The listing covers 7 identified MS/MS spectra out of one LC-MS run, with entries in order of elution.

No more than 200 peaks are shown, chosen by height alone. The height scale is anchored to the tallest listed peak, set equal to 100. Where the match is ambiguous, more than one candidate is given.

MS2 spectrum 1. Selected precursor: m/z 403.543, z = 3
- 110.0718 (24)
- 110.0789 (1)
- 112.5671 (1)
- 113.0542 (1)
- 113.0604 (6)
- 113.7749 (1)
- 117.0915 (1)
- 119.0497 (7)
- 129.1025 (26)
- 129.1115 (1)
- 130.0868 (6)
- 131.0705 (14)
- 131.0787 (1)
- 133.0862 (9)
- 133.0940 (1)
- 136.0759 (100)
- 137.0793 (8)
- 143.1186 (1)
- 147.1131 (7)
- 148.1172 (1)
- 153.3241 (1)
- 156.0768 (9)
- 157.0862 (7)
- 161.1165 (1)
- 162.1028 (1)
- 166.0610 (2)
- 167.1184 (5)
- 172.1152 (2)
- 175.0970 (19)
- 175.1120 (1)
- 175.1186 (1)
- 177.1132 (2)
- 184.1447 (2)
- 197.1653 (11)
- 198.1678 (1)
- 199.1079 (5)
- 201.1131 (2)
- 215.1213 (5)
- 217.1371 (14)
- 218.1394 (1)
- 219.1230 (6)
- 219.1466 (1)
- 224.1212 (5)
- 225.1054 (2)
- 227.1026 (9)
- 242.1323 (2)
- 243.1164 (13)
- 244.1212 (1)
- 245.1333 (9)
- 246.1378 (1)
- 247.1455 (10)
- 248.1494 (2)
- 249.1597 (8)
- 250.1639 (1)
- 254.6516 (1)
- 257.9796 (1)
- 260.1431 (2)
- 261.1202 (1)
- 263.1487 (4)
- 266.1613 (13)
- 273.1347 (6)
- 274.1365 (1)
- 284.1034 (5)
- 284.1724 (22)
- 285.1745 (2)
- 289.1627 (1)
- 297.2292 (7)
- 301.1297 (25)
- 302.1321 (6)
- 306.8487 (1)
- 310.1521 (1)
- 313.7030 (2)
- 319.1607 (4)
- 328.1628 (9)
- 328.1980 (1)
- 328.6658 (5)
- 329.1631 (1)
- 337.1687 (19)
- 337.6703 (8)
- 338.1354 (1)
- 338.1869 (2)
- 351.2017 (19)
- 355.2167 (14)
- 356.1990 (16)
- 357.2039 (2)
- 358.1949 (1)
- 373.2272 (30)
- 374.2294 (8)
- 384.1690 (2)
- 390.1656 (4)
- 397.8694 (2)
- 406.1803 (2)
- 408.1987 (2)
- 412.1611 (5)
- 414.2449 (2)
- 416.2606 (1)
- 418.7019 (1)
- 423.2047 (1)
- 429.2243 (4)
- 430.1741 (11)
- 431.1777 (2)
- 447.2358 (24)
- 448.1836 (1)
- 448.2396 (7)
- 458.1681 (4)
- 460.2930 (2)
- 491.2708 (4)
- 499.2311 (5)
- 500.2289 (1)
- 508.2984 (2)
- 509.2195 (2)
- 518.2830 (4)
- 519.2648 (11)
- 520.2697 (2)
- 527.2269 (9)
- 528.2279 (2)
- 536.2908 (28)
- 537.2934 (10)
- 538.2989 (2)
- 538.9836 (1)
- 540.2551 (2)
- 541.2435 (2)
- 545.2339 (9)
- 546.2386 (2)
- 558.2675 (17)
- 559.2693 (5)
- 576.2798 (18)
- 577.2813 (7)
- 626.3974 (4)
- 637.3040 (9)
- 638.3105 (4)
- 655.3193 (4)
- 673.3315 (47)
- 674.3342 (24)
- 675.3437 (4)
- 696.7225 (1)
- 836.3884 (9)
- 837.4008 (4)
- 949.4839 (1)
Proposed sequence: KMLYPEYHK
Certainty: secure, 99%
Competing matches: none found
Identified fragments: immonium Y (136.0759); y5+ (673.3315); b3+ (373.2272); b4+ (536.2908); y1-H2O+ (129.1025); internal YH (301.1297); y3+ (447.2358); y5+ isotope (674.3342); immonium H (110.0718); y2+ (284.1724); y5++ (337.1687); y4+ (576.2798); y4-H2O+ (558.2675); b3-NH3+ (356.1990); internal ML-CO (217.1371); b3-H2O+ (355.2167); b2-NH3+ (243.1164); y2-H2O+ (266.1613); b4-NH3+ (519.2648); internal EYH (430.1741); b4+ isotope (537.2934); internal PE (227.1026); y5-H2O++ (328.1628); internal PEYH (527.2269); y6+ (836.3884); internal ML (245.1333); b3+ isotope (374.2294); y5++ isotope (337.6703); immonium Y isotope (137.0793); y4+ isotope (577.2813); y1+ (147.1131); y3+ isotope (448.2396); internal YH-CO (273.1347); y1-NH3+ (130.0868); internal YH isotope (302.1321); internal PE-CO (199.1079); y3++ (224.1212); y4-H2O+ isotope (559.2693); internal EYH-H2O (412.1611); y5-H2O++ isotope (328.6658); internal YPE (390.1656); y5+ 2nd isotope (675.3437); y3-H2O+ (429.2243); y5-H2O+ (655.3193); b4-H2O+ (518.2830); b3-NH3+ isotope (357.2039); internal EYH isotope (431.1777); b4-NH3+ isotope (520.2697); y2+ isotope (285.1745); a4+ (508.2984); b2+ (260.1431); internal MLY (408.1987); b4+ 2nd isotope (538.2989); b2-H2O+ (242.1323); parent-NH3+++ (397.8694); internal PEYH isotope (528.2279); y6++ (418.7019); b2-NH3+ isotope (244.1212); y7+ (949.4839); internal ML-CO isotope (218.1394); internal ML isotope (246.1378); internal YH-CO isotope (274.1365); y1+ isotope (148.1172)

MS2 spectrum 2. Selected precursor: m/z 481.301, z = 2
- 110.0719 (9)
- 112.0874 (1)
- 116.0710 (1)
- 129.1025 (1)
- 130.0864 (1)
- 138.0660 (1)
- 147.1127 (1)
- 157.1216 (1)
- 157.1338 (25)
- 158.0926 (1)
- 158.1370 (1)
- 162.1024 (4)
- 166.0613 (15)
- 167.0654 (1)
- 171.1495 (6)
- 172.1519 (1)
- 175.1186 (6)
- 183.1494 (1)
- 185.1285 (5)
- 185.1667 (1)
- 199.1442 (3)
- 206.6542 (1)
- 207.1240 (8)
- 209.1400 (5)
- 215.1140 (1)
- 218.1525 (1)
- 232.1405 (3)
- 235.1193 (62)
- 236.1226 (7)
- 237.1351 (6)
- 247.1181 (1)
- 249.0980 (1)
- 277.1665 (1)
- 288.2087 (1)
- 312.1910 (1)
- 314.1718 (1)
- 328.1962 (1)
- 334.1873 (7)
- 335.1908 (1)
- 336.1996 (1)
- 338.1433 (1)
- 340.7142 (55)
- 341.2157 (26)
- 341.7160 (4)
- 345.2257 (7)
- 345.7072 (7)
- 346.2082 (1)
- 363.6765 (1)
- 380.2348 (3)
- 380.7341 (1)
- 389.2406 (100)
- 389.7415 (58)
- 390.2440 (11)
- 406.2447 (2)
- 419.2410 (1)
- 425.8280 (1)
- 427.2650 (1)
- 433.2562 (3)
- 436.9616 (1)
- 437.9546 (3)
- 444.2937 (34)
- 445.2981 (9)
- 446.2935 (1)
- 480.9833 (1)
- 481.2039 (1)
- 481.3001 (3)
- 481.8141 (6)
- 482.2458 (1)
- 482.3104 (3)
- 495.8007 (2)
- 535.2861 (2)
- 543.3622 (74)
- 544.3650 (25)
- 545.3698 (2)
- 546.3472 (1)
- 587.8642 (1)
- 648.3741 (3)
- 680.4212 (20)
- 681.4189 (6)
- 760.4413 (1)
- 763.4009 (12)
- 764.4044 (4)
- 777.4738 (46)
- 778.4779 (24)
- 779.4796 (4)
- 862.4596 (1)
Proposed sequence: AIPHVVLGR
Certainty: secure, 99%
Competing matches: none found
Identified fragments: y7++ (389.2406); y5+ (543.3622); internal PH (235.1193); y7++ isotope (389.7415); y6++ (340.7142); y7+ (777.4738); y4+ (444.2937); y6++ isotope (341.2157); y5+ isotope (544.3650); a2+ (157.1338); y7+ isotope (778.4779); y6+ (680.4212); y7++ 2nd isotope (390.2440); y4+ isotope (445.2981); immonium H (110.0719); internal PH-CO (207.1240); internal PHV (334.1873); internal PH isotope (236.1226); y3+ (345.2257); internal VV-CO (171.1495); y6+ isotope (681.4189); y1+ (175.1186); internal HV (237.1351); b2+ (185.1285); internal HV-CO (209.1400); y6++ 2nd isotope (341.7160); y7+ 2nd isotope (779.4796); y2+ (232.1405); internal PHVV (433.2562); internal VV (199.1442); parent++ (481.3001); y5+ 2nd isotope (545.3698); a2+ isotope (158.1370); y7-NH3+ (760.4413); y1-NH3+ (158.0926); y3-NH3+ (328.1962); internal PHV isotope (335.1908); b4+ (419.2410); y4-NH3+ (427.2650); y2-NH3+ (215.1140); internal VV-CO isotope (172.1519); immonium R-NH3 (112.0874)

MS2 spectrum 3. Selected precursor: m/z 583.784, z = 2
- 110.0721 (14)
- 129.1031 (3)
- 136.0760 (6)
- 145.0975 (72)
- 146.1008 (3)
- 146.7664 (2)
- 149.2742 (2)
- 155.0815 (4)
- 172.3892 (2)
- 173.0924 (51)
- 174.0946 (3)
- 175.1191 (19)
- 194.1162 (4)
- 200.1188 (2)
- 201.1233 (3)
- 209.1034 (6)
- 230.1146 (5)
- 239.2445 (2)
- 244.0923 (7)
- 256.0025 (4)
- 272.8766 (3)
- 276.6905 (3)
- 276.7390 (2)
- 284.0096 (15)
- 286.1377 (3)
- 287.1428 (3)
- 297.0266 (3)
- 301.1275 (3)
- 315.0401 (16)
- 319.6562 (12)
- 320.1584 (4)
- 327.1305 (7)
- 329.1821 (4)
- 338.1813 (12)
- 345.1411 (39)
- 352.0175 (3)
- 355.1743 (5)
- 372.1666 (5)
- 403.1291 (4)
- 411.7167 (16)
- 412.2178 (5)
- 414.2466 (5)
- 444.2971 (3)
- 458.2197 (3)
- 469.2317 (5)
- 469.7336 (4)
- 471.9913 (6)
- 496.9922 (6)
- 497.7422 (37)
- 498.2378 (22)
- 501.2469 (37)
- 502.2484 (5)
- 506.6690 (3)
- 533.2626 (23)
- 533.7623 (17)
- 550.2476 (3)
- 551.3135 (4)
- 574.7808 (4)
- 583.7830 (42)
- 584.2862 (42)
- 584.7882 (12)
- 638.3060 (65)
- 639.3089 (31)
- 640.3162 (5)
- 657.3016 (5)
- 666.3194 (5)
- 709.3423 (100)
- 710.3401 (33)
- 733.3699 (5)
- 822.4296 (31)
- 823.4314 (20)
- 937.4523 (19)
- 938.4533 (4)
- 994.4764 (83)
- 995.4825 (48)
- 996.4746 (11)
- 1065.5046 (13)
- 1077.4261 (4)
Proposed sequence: TAGDIAHYYR
Certainty: secure, 99%
Competing matches: none found
Identified fragments: y5+ (709.3423); y8+ (994.4764); a2+ (145.0975); y4+ (638.3060); b2+ (173.0924); y8+ isotope (995.4825); parent++ (583.7830); parent++ isotope (584.2862); b4+ (345.1411); y3+ (501.2469); y8++ (497.7422); y5+ isotope (710.3401); y6+ (822.4296); y4+ isotope (639.3089); y9++ (533.2626); y6+ isotope (823.4314); y7+ (937.4523); y1+ (175.1191); y9++ isotope (533.7623); y6++ (411.7167); immonium H (110.0721); y9+ (1065.5046); parent++ 2nd isotope (584.7882); y2+ (338.1813); internal AGD (244.0923); b4-H2O+ (327.1305); internal AH (209.1034); immonium Y (136.0760); y6++ isotope (412.2178); y3+ isotope (502.2484); b7+ (666.3194); y7++ (469.2317); internal AHY (372.1666); y4+ 2nd isotope (640.3162); b3+ (230.1146); y5++ (355.1743); y7++ isotope (469.7336); y7+ isotope (938.4533); parent-H2O++ (574.7808); b2-H2O+ (155.0815); a2+ isotope (146.1008); b5+ (458.2197); internal GDI (286.1377); internal HY (301.1275); b2+ isotope (174.0946)

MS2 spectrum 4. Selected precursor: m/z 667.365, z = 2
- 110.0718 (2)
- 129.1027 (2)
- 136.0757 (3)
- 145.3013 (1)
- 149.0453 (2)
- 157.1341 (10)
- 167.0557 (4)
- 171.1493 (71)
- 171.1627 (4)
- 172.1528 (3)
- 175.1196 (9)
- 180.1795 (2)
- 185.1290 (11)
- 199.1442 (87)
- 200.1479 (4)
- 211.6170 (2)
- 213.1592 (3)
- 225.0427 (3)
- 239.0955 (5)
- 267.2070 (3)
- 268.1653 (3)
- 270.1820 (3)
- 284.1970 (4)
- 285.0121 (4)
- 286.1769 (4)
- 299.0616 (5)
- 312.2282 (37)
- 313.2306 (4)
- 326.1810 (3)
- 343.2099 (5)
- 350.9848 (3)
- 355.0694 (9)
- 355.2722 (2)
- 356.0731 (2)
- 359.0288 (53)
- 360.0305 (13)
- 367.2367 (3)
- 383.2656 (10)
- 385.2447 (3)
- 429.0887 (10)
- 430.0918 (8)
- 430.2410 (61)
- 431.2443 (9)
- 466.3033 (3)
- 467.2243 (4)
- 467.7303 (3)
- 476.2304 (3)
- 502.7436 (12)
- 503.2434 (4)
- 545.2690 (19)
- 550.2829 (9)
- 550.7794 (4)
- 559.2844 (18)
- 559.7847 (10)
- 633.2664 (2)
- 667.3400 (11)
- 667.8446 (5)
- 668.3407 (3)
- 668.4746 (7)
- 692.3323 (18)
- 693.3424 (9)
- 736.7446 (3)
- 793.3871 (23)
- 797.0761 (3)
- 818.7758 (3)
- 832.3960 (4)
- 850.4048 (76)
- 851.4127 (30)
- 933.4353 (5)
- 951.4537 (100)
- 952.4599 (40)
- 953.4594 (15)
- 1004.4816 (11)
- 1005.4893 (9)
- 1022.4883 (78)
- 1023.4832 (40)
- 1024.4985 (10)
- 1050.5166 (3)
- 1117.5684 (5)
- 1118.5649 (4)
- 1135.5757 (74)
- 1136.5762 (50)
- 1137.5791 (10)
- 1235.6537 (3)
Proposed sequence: VVLATGTFDSPAR
Certainty: probable, 90%
Competing matches: none found
Identified fragments: y9+ (951.4537); b2+ (199.1442); y10+ (1022.4883); y8+ (850.4048); y11+ (1135.5757); a2+ (171.1493); y4+ (430.2410); y11+ isotope (1136.5762); y10+ isotope (1023.4832); y9+ isotope (952.4599); b3+ (312.2282); y8+ isotope (851.4127); y7+ (793.3871); y5+ (545.2690); y11-H2O++ (559.2844); y6+ (692.3323); y9+ 2nd isotope (953.4594); y10-H2O++ (502.7436); y10-H2O+ (1004.4816); internal LA (185.1290); y11-H2O++ isotope (559.7847); internal LA-CO (157.1341); y11+ 2nd isotope (1137.5791); b4+ (383.2656); y4+ isotope (431.2443); y1+ (175.1196); y10-H2O+ isotope (1005.4893); y11-H2O+ (1117.5684); y3+ (343.2099); y9-H2O+ (933.4353); b2+ isotope (200.1479); y11-H2O+ isotope (1118.5649); internal VLA (284.1970); internal LAT (286.1769); y9-H2O++ (467.2243); b3+ isotope (313.2306); y8-H2O+ (832.3960); y10-H2O++ isotope (503.2434); b5-H2O+ (466.3033); internal VL (213.1592); a2+ isotope (172.1528); y9-H2O++ isotope (467.7303); y9++ (476.2304); y3-NH3+ (326.1810); internal VLAT (385.2447); internal LAT-H2O (268.1653); a4+ (355.2722)

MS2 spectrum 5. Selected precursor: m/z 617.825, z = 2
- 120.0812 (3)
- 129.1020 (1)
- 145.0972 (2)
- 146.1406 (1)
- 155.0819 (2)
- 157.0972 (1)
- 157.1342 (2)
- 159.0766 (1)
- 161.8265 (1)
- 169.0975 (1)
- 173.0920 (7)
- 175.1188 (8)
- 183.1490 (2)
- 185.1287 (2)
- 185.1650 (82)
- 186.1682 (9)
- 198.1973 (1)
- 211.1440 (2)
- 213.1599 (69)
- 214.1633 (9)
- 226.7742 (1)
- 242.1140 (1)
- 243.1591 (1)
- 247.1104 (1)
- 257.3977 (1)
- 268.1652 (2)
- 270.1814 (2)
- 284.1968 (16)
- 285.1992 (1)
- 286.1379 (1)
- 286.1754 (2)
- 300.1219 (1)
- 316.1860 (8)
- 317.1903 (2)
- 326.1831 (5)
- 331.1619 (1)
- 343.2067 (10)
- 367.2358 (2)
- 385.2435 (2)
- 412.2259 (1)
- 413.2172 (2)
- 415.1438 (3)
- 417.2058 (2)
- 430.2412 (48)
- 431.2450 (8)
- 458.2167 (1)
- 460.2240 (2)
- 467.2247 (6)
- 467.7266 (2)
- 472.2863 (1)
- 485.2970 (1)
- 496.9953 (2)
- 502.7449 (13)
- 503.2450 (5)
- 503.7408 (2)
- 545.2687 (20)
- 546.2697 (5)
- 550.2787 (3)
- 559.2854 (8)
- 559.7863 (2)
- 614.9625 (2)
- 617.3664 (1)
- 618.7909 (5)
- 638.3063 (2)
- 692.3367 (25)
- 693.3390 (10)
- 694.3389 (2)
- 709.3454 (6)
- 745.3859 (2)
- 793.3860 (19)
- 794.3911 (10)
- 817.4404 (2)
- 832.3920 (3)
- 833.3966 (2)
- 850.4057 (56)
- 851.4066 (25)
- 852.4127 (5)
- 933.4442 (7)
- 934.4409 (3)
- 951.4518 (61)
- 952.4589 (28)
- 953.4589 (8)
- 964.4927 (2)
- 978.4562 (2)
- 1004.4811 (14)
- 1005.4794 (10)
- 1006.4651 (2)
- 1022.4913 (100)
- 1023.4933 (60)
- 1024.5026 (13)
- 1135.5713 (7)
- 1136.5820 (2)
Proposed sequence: VLATGTFDSPAR
Certainty: secure, 99%
Competing matches: none found
Identified fragments: y10+ (1022.4913); a2+ (185.1650); b2+ (213.1599); y9+ (951.4518); y10+ isotope (1023.4933); y8+ (850.4057); y4+ (430.2412); y9+ isotope (952.4589); y8+ isotope (851.4066); y6+ (692.3367); y5+ (545.2687); y7+ (793.3860); b3+ (284.1968); y10-H2O+ (1004.4811); y10+ 2nd isotope (1024.5026); y10-H2O++ (502.7449); y10-H2O+ isotope (1005.4794); y7+ isotope (794.3911); y6+ isotope (693.3390); y3+ (343.2067); a2+ isotope (186.1682); b2+ isotope (214.1633); y11-H2O++ (559.2854); y9+ 2nd isotope (953.4589); y4+ isotope (431.2450); y1+ (175.1188); y9-H2O+ (933.4442); y11+ (1135.5713); internal AT (173.0920); y9-H2O++ (467.2247); y5+ isotope (546.2697); y8+ 2nd isotope (852.4127); y10-H2O++ isotope (503.2450); y3-NH3+ (326.1831); y8-H2O+ (832.3920); immonium F (120.0812); y9-H2O+ isotope (934.4409); internal LA (185.1287); b4-H2O+ (367.2358); y11+ isotope (1136.5820); y6+ 2nd isotope (694.3389); internal LAT (286.1754); b4+ (385.2435); internal LA-CO (157.1342); y11-H2O++ isotope (559.7863); internal AT-CO (145.0972); y4-NH3+ (413.2172); y8-H2O+ isotope (833.3966); internal LAT-H2O (268.1652); y9-H2O++ isotope (467.7266); internal AT-H2O (155.0819); y4-H2O+ (412.2259); b3+ isotope (285.1992); internal TG (159.0766); internal DSP (300.1219); internal PA (169.0975); internal ATGT (331.1619)

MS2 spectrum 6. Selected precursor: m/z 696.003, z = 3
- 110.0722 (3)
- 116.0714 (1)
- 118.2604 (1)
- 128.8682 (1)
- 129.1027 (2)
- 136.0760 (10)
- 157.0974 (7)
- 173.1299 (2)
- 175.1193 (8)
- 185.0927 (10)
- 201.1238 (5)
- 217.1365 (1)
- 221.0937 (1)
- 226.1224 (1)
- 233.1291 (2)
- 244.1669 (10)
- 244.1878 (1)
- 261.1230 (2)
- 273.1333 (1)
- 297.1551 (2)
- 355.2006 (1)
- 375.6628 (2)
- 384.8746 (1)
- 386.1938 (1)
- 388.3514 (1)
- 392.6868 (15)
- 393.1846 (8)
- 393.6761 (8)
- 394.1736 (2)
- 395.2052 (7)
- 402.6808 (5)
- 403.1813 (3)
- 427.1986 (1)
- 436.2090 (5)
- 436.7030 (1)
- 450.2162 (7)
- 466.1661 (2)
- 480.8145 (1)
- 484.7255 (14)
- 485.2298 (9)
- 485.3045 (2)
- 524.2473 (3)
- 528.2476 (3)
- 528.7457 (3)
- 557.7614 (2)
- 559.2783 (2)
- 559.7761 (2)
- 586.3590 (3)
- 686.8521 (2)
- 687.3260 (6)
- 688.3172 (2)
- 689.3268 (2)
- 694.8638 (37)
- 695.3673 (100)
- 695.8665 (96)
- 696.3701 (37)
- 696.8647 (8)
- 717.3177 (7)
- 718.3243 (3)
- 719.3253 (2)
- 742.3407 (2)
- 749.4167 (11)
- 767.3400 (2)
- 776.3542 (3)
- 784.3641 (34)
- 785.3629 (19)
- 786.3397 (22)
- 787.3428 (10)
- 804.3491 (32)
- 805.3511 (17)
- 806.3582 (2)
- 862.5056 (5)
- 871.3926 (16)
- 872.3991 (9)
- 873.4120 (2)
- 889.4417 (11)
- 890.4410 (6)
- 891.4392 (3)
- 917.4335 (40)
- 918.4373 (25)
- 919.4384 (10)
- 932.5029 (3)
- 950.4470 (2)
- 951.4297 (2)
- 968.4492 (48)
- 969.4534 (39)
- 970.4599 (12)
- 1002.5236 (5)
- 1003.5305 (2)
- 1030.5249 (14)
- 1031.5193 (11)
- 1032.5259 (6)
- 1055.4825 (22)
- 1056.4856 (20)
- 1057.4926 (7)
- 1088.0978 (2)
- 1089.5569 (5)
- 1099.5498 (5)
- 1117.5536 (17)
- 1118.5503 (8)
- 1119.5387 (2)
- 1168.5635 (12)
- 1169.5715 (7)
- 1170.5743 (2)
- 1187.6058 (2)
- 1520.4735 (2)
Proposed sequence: [Acetyl]-MMREQSILSPSPYEGYR
Certainty: probable, 90%
Competing matches: none found
Identified fragments: y8+ (968.4492); y8+ isotope (969.4534); y6+ (784.3641); y9+ (1055.4825); y9+ isotope (1056.4856); y6+ isotope (785.3629); y7+ (871.3926); y6++ (392.6868); y8++ (484.7255); y8+ 2nd isotope (970.4599); y10+ (1168.5635); internal SP (185.0927); immonium Y (136.0760); y8++ isotope (485.2298); y7+ isotope (872.3991); y1+ (175.1193); y6++ isotope (393.1846); y9+ 2nd isotope (1057.4926); y10+ isotope (1169.5715); internal SP-CO (157.0974); y3+ (395.2052); internal SI (201.1238); y9++ (528.2476); y4+ (524.2473); y9++ isotope (528.7457); y8-H2O+ (950.4470); y10+ 2nd isotope (1170.5743); y8-NH3+ (951.4297); internal PY-CO (233.1291); internal SI-CO (173.1299); b9++ (559.7761); y6-NH3+ (767.3400); internal PY (261.1230); y7-H2O++ (427.1986); internal GY (221.0937)

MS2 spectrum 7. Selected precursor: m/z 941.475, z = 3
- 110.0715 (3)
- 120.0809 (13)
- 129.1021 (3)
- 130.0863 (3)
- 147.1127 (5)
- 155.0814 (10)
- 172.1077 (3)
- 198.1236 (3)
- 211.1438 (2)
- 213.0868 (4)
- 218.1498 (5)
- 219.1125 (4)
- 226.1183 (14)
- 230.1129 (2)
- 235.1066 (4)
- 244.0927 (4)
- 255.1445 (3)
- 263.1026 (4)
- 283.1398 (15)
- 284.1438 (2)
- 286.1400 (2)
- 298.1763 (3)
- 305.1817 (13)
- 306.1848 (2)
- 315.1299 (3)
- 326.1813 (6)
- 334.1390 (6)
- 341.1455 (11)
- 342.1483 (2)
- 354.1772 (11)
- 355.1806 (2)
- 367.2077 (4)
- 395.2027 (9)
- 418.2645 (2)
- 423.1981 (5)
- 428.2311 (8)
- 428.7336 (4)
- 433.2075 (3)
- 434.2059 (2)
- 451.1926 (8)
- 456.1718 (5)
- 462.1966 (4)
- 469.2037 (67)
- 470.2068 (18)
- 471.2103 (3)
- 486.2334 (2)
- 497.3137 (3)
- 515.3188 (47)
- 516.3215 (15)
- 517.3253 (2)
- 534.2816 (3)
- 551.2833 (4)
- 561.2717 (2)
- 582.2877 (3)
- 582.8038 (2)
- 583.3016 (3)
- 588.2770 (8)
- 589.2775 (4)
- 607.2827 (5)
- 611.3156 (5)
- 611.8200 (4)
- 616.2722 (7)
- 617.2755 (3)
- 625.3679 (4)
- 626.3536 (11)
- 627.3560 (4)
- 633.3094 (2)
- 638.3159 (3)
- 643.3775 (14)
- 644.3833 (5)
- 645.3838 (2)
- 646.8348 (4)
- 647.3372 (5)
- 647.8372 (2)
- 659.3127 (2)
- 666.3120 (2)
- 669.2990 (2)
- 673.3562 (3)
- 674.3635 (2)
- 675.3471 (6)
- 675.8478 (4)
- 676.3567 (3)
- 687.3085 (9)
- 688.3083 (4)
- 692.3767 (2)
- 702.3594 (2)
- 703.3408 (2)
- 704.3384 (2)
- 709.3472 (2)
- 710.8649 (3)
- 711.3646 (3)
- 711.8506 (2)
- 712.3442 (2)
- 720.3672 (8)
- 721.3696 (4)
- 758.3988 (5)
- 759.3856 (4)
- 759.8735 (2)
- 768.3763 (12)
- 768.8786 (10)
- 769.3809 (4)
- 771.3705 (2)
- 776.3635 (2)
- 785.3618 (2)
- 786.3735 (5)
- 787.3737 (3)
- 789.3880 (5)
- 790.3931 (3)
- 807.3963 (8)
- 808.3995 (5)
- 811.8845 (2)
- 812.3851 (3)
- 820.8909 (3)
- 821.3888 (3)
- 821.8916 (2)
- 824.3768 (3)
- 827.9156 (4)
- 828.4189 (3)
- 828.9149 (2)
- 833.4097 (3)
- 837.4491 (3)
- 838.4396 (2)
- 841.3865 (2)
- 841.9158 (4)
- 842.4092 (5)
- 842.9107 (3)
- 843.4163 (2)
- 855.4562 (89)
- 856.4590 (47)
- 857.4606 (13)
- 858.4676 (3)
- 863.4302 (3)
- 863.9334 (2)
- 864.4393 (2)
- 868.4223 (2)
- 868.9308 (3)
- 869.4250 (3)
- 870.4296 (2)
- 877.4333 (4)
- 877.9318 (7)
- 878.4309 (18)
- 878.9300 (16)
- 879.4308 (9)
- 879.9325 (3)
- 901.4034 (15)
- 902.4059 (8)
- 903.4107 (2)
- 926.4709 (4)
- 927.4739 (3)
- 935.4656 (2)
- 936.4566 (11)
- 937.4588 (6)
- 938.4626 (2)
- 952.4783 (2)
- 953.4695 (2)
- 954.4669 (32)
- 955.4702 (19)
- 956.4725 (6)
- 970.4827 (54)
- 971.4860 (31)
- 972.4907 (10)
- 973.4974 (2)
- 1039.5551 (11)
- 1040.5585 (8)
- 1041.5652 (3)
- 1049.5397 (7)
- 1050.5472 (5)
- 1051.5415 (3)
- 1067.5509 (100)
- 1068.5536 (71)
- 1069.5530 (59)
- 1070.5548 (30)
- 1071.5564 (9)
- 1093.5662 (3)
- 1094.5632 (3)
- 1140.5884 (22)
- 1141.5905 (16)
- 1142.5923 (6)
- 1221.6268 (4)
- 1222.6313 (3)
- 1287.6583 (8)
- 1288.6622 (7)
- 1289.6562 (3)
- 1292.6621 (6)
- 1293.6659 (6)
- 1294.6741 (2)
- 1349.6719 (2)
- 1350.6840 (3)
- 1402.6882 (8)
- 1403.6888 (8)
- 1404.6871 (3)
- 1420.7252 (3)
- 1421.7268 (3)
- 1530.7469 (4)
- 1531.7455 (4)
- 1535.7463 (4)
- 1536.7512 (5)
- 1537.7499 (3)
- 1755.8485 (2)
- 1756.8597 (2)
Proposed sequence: IGSHPDLSFLPGAGADFAVDPDQPLSAK
Certainty: secure, 99%
Competing matches: none found
Identified fragments: b10+ (1067.5509); y8+ (855.4562); b10+ isotope (1068.5536); internal PGAGAD (469.2037); b10+ 2nd isotope (1069.5530); y9+ (970.4827); y5+ (515.3188); y8+ isotope (856.4590); b9+ (954.4669); y9+ isotope (971.4860); b10+ 3rd isotope (1070.5548); y11+ (1140.5884); b9+ isotope (955.4702); y18++ (878.4309); internal PGAGAD isotope (470.2068); y11+ isotope (1141.5905); y18++ isotope (878.9300); internal PGAG (283.1398); y5+ isotope (516.3215); internal QP (226.1183); y6+ (643.3775); y3+ (305.1817); immonium F (120.0809); y8+ 2nd isotope (857.4606); b16++ (768.3763); a10+ (1039.5551); y6-NH3+ (626.3536); b9-H2O+ (936.4566); internal PDQ (341.1455); internal PGAGA (354.1772); b16++ isotope (768.8786); y9+ 2nd isotope (972.4907); internal PG (155.0814); b4+ (395.2027); y18++ 2nd isotope (879.4308); y12+ (1287.6583); b8+ (807.3963); y13+ (1402.6882); b7+ (720.3672); y8++ (428.2311); a10+ isotope (1040.5585); y13+ isotope (1403.6888); y12+ isotope (1288.6622); b10-H2O+ (1049.5397); b18++ isotope (877.9318); b9+ 2nd isotope (956.4725); b14++ (675.3471); y11+ 2nd isotope (1142.5923); b13+ isotope (1293.6659); b13+ (1292.6621); b9-H2O+ isotope (937.4588); internal ADF (334.1390); y1+ (147.1127); y6+ isotope (644.3833); b10-H2O+ isotope (1050.5472); b16+ isotope (1536.7512); y7+ (758.3988); y2+ (218.1498); internal DPDQ (456.1718); b8-H2O+ (789.3880); b6+ (607.2827); b12++ (611.3156); b13++ isotope (647.3372); b8+ isotope (808.3995); b16++ 2nd isotope (769.3809); y8++ isotope (428.7336); y6-NH3+ isotope (627.3560); internal PD (213.0868); b13++ (646.8348); b16+ (1535.7463); internal SF (235.1066); y6-H2O+ (625.3679); internal FA (219.1125); b18++ (877.4333); internal DQ (244.0927); b17++ (841.9158); b12+ (1221.6268); internal PDQPL (551.2833); a9+ (926.4709); b12++ isotope (611.8200); y15+ (1530.7469); b14++ isotope (675.8478); a4+ (367.2077); internal DF (263.1026); y15+ isotope (1531.7455); b7+ isotope (721.3696); y17-H2O++ (820.8909); y13+ 2nd isotope (1404.6871); internal PDLSFL (673.3562); a9+ isotope (927.4739); internal AGAD (315.1299); internal PDQPLS (638.3159); y18-H2O++ (869.4250); b15+ isotope (1421.7268); a10+ 2nd isotope (1041.5652); internal PGAGAD 2nd isotope (471.2103); y1-H2O+ (129.1021); internal DFAV (433.2075); y17-H2O++ isotope (821.3888); y12+ 2nd isotope (1289.6562); b15++ (710.8649); b12+ isotope (1222.6313); b15+ (1420.7252); b15++ isotope (711.3646); b16+ 2nd isotope (1537.7499); y8-H2O+ (837.4491); b18-H2O++ isotope (868.9308); y18++ 3rd isotope (879.9325); b10++ (534.2816); internal QP-CO (198.1236); immonium H (110.0715); y1-NH3+ (130.0863); b8-H2O+ isotope (790.3931); internal PLS (298.1763); b14+ isotope (1350.6840); y8+ 3rd isotope (858.4676); b11++ isotope (583.3016); b10-H2O+ 2nd isotope (1051.5415); b14+ (1349.6719); b7-H2O+ (702.3594); y9-H2O+ (952.4783); y5+ 2nd isotope (517.3253); internal PDLSFL isotope (674.3635); parent-H2O+++ (935.4656); internal LP (211.1438); y18+ (1755.8485); b18-H2O++ (868.4223); internal PDQ isotope (342.1483); y6+ 2nd isotope (645.3838); b13+ 2nd isotope (1294.6741); y18+ isotope (1756.8597); internal AVD (286.1400); a7+ (692.3767); b13++ 2nd isotope (647.8372); internal PGAGA isotope (355.1806); y3+ isotope (306.1848); b11++ (582.8038); b9-H2O+ 2nd isotope (938.4626); y4+ (418.2645); y17-H2O++ 2nd isotope (821.8916); y9+ 3rd isotope (973.4974); internal PGAG isotope (284.1438)

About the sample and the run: Taxon: Homo sapiens. MS2 fragmentation method: HCD.